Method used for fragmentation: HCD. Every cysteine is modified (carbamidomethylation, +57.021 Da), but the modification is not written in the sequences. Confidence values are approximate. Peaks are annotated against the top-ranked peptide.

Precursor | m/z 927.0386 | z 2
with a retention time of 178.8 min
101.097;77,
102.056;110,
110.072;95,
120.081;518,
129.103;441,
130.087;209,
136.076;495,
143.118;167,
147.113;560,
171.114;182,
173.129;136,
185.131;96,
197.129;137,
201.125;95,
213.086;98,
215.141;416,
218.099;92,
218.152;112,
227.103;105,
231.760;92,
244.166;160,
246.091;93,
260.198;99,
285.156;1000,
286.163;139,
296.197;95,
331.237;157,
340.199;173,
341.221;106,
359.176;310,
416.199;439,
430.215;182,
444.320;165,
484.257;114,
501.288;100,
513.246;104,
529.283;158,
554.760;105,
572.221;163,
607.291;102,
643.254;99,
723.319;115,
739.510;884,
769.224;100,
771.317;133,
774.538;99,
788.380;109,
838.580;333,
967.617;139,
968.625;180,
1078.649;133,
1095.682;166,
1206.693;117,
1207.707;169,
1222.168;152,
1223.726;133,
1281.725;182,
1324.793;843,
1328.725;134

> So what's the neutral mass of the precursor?
Neutral mass: 1852.063 Da; formula: (m/z − 1.00728) × 2.

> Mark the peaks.
mz,ion
147.113,y1
218.152,y2
331.237,y3
444.320,y4
739.510,y7
838.580,y8
967.617,y9
1095.682,y10
1324.793,y12
171.114,b2
285.156,b3
416.199,b4
529.283,b5
129.103,y1-H2O
130.087,y1-NH3
201.125,y2-NH3
1078.649,y10-NH3
143.118,a2
501.288,a5
185.131,int LA
197.129,int VP
215.141,int LT
218.099,int NM-CO
246.091,int NM
296.197,int VPV
359.176,int NML
102.056,E immonium

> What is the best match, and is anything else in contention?
* AVNMLTQQEVPVVILAK | 0.99

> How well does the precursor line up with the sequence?
m/z calculated: 927.0319. Resulting error: +7.2 ppm.

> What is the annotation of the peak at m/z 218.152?
The peak at m/z 218.152 is the ion y2, which here means the last 2 residues (AK), charge 1+.